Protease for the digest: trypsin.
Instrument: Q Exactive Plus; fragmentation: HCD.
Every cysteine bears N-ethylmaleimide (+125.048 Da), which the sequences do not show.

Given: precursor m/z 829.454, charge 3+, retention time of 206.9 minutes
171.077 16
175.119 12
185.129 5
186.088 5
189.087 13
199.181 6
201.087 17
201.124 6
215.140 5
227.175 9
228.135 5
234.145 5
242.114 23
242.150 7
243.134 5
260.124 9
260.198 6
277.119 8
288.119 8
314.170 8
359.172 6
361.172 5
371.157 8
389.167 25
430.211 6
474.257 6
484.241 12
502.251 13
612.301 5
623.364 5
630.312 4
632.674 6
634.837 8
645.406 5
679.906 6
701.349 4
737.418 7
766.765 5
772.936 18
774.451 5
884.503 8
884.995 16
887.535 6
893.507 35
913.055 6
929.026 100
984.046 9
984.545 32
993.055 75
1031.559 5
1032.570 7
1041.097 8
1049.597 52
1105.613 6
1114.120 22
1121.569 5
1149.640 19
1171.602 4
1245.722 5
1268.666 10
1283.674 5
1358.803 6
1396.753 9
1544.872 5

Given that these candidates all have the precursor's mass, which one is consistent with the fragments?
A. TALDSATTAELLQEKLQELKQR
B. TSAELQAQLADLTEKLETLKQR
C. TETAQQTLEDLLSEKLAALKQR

B, i.e. TSAELQAQLADLTEKLETLKQR. Matched b and y ions per candidate: 1 for A, 23 for B and 1 for C.

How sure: secure
Annotated peaks:
y1	175.119
y5	645.406
y6	774.451
y7	887.535
y10	1245.722
y10^2+	623.364
y11	1358.803
y11^2+	679.906
y12^2+	737.418
y13	1544.872
y13^2+	772.936
y15^2+	893.507
y16^2+	929.026
y17^2+	993.055
y18^2+	1049.597
y19^2+	1114.120
y20^2+	1149.640
y20^3+	766.765
b2	189.087
b3	260.124
b4	389.167
b5	502.251
b6	630.312
b7	701.349
y15-H2O^2+	884.503
y15-NH3^2+	884.995
y17-H2O^2+	984.046
y17-NH3^2+	984.545
y19-NH3^2+	1105.613
b2-H2O	171.077
b3-H2O	242.114
b4-H2O	371.157
b5-H2O	484.241
b6-H2O	612.301
a4	361.172
a5	474.257
int(LA)	185.129
int(AE)	201.087
int(LT)	215.140
int(LQ)	242.150
int(EL)	243.134
int(SAE)	288.119
int(AEL)	314.170